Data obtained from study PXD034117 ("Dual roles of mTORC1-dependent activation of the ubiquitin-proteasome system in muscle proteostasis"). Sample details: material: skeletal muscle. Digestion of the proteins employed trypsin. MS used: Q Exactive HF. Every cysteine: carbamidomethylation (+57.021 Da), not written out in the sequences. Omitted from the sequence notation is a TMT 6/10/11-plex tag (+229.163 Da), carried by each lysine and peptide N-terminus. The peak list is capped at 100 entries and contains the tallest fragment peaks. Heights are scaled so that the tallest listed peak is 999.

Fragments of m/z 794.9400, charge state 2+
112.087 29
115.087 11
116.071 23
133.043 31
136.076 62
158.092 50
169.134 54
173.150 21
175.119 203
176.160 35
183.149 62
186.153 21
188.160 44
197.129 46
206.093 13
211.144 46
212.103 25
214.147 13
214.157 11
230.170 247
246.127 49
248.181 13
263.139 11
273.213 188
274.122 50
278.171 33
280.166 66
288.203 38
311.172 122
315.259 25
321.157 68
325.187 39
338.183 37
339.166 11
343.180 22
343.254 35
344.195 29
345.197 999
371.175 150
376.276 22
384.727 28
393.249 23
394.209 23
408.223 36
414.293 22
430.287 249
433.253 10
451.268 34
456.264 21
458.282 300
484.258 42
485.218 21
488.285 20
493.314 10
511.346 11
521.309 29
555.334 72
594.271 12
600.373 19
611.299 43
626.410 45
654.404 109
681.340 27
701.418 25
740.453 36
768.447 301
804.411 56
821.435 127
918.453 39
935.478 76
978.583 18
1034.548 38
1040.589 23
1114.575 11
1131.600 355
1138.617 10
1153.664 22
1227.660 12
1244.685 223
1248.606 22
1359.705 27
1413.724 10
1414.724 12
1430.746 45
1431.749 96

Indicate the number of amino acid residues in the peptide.
The peptide is 11 residues long.

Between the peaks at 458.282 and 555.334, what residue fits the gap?
Observed difference: 97.052. Matching residue: proline (P). Residue mass: 97.053.

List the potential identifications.
DIPVNPLCIYR [near certain]

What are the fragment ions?
112.087 imm. R-NH3, 133.043 imm. C(cam), 136.076 imm. Y, 158.092 y_1-NH3, 169.134 internal PV-CO, 175.119 y_1, 183.149 internal IP-CO, 197.129 internal PV, 211.144 internal IP, 212.103 internal NP, 230.170 whole tag, 246.127 internal LC-CO, 274.122 internal LC, 311.172 internal PVN, 321.157 y_2-NH3, 325.187 internal NPL, 338.183 y_2, 345.197 b_1, 371.175 internal PLC, 408.223 internal PVNP, 430.287 a_2, 451.268 y_3, 458.282 b_2, 484.258 internal PLCI, 485.218 internal NPLC, 521.309 internal PVNPL, 555.334 b_3, 594.271 y_4-NH3, 611.299 y_4, 626.410 a_4, 654.404 b_4, 681.340 internal PVNPLC, 740.453 a_5, 768.447 b_5, 804.411 y_6-NH3, 821.435 y_6, 918.453 y_7-NH3, 935.478 y_7, 978.583 b_7, 1034.548 y_8, 1114.575 y_9-NH3, 1131.600 y_9, 1138.617 b_8, 1227.660 y_10-NH3, 1244.685 y_10
Looks chimeric with: LAWTICEAELR (2+), giving 288.203 y_2, 414.293 b_2, 488.285 y_4, 600.373 b_3, 701.418 b_4, 1248.606 y_10